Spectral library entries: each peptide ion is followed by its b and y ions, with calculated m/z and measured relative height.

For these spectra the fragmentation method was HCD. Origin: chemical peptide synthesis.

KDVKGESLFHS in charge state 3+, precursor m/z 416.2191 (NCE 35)
106.050 / 92 y1
243.109 / 100 y2
244.129 / 15 b2
343.198 / 23 b3
390.177 / 27 y3
452.730 / 27 y8^2
502.264 / 12 y9^2
503.261 / 15 y4
559.777 / 12 y10^2
590.293 / 19 y5
776.357 / 38 y7
857.473 / 15 b8

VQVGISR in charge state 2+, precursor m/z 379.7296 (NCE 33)
175.119 / 100 y1
228.134 / 30 b2
262.151 / 28 y2
375.235 / 19 y3
432.257 / 57 y4
531.325 / 92 y5
659.383 / 27 y6

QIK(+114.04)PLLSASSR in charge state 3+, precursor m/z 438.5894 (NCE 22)
210.614 / 2 y4^2
242.150 / 6 b2
254.130 / 13 y5^2
262.151 / 3 y2
310.672 / 7 y6^2
347.716 / 4 b5^2
349.183 / 26 y3
404.258 / 6 b6^2
415.740 / 3 y8^2
420.220 / 28 y4
484.288 / 2 b3
507.252 / 100 y5
536.809 / 8 y9^2
620.336 / 17 y6
694.425 / 7 b5
807.509 / 2 b6
830.473 / 3 y8

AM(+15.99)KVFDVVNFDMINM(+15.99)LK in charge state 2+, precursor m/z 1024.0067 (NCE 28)
147.113 / 3 y1
219.080 / 43 b2
260.197 / 7 y2
347.175 / 47 b3
407.232 / 7 y3
446.243 / 100 b4
521.275 / 37 y4
593.312 / 30 b5
634.359 / 7 y5
708.339 / 40 b6
765.400 / 33 y6
807.407 / 43 b7
880.427 / 53 y7
906.475 / 43 b8
914.970 / 70 y15^2
988.488 / 7 y16^2
1027.495 / 30 y8
1141.538 / 77 y9
1240.606 / 87 y10
1282.614 / 13 b11
1339.675 / 40 y11
1454.702 / 40 y12
1601.770 / 70 y13
1700.839 / 13 y14

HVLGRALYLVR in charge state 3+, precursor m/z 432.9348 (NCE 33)
175.119 / 21 y1
237.135 / 17 b2
274.187 / 2 y2
282.174 / 2 b5^2
332.213 / 3 y5^2
374.235 / 2 b7^2
387.271 / 4 y3
455.767 / 5 b8^2
474.293 / 10 y8^2
512.309 / 3 b9^2
530.835 / 100 y9^2
550.335 / 10 y4
563.341 / 1 b5
580.369 / 85 y10^2
663.419 / 4 y5
734.456 / 8 y6
910.526 / 2 b8

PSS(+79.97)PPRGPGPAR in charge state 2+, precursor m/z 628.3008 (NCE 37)
175.119 / 100 y1
185.092 / 6 b2
343.209 / 5 y3
400.230 / 4 y4
404.233 / 7 y8^2
452.759 / 90 y9^2
497.283 / 24 y5
554.305 / 60 y6
807.458 / 8 y8
904.511 / 14 y9

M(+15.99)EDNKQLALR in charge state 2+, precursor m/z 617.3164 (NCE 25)
175.119 / 55 y1
277.085 / 39 b2
288.203 / 30 y2
359.240 / 64 y3
364.742 / 2 y6^2
392.112 / 43 b3
421.764 / 29 y7^2
472.324 / 51 y4
473.719 / 4 b8^2
479.277 / 46 y8^2
506.155 / 17 b4
530.261 / 2 b9^2
543.799 / 16 y9^2
600.383 / 100 y5
634.250 / 14 b5
728.478 / 29 y6
762.309 / 16 b6
842.521 / 48 y7
875.393 / 17 b7
946.430 / 9 b8
957.548 / 48 y8
1059.514 / 15 b9
1086.590 / 8 y9